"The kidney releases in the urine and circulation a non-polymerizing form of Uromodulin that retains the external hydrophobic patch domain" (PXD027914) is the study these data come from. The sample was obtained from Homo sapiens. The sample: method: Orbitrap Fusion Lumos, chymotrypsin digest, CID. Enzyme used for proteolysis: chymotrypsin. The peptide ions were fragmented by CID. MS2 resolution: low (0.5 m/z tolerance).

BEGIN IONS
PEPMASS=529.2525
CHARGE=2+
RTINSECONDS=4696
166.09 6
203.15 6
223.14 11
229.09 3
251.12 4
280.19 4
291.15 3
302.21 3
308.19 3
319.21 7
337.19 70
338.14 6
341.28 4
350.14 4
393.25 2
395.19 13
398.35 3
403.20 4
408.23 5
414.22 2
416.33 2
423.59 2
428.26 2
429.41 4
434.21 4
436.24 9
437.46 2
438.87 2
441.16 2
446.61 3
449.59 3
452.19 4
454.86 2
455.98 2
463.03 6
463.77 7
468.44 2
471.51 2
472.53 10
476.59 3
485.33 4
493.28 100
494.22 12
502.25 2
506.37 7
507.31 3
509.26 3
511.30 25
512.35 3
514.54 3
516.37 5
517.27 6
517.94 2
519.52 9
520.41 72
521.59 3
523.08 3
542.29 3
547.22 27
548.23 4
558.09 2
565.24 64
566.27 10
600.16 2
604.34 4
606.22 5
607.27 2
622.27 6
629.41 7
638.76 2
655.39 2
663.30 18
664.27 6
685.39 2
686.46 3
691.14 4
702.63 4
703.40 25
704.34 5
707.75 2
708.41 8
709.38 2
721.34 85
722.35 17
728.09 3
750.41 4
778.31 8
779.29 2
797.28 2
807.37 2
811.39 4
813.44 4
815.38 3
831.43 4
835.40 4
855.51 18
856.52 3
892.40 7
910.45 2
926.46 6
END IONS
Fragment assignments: 166.09 [y1]; 337.19 [y4]; 436.24 [y5]; 493.28 [y6]; 663.30 [y8]; 251.12 [b2]; 308.19 [b3]; 395.19 [b4]; 452.19 [b5]; 565.24 [b6]; 622.27 [b7]; 721.34 [b8]; 778.31 [b9]; 835.40 [b10]; 892.40 [b11]; 434.21 [b5-H2O]; 547.22 [b6-H2O]; 604.34 [b7-H2O]; 703.40 [b8-H2O]; 223.14 [y2 or a2]; 520.41 [precursor-H2O++]; 494.22 [y6 M+1]; 548.23 [b6-H2O M+1]; 566.27 [b6 M+1]; 664.27 [y8 M+1]; 704.34 [b8-H2O M+1]; 722.35 [b8 M+1]; 779.29 [b9 M+1]
Sequence: SYGSGLGVGGGF - confident
Modifications: none
Elemental formula: C47H68N12O16
Calculated monoisotopic mass: 1056.4876 Da
Precursor mass error: +2.7 ppm
Bonds covered: 10 of 11
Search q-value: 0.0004
Neutral mass: 1056.490 Da
Order not shown by the fragments: S1-Y2